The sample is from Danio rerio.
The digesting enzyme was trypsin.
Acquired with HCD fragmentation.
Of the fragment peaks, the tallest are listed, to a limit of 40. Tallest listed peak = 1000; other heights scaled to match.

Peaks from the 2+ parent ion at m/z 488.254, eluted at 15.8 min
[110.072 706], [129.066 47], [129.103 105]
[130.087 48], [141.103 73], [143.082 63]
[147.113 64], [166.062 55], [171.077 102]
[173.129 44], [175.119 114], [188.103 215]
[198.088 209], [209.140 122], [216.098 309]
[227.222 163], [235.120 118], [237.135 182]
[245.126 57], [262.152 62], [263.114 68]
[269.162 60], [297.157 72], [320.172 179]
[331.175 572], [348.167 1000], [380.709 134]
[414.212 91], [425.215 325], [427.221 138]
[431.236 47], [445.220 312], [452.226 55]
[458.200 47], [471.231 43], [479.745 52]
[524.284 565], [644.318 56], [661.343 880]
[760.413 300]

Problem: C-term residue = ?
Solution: That is arginine (R).

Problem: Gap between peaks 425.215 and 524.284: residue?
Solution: The gap amounts to 99.069; the matching residue is valine (V) at residue mass 99.068.

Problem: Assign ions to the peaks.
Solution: 175.12 is y1 | 262.15 is y2 | 425.22 is y3 | 524.28 is y4 | 661.34 is y5 | 331.18 is y5++ | 760.41 is y6 | 380.71 is y6++ | 431.24 is y7++ | 216.10 is b2 | 452.23 is b4 | 245.13 is y2-NH3 | 644.32 is y5-NH3 | 198.09 is b2-H2O | 297.16 is b3-H2O | 188.10 is a2 | 479.75 is parent-NH3++ | 209.14 is internal-VH-CO | 237.14 is internal-VH | 110.07 is immonium H

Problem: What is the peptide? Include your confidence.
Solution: NTVHVYSR (99%)

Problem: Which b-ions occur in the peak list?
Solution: b2 and b4.

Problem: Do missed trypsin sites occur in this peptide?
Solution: None.